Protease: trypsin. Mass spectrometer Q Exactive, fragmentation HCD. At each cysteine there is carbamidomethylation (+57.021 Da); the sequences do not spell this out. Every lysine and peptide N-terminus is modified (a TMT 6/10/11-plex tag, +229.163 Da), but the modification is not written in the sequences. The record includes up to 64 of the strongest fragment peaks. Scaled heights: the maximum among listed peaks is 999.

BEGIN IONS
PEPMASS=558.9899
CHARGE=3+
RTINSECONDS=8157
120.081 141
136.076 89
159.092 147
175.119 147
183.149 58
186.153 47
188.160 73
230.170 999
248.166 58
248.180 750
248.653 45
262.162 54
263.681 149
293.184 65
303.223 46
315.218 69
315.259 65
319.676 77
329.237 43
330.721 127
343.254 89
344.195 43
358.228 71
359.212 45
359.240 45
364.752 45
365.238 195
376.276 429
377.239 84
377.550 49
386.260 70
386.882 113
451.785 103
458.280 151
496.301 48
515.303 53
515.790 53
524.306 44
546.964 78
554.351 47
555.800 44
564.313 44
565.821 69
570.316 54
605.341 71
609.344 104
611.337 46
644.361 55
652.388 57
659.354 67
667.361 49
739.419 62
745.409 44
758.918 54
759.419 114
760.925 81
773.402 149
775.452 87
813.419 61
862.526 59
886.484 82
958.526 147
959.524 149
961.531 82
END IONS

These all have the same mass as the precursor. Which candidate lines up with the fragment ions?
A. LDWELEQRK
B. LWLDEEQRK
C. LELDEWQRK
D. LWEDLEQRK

The peptide is LDWELEQRK (A). How many b and y ions match? 9 for A, 4 for B, 3 for C and 6 for D.

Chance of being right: 0.99
Peak assignments: 159.09 imm W, 230.17 intact tag, 315.26 a1, 330.72 y3^2, 343.25 b1, 376.28 y1, 451.79 y5^2, 458.28 b2, 609.34 y7^2, 644.36 b3, 745.41 a4, 773.40 b4, 886.48 b5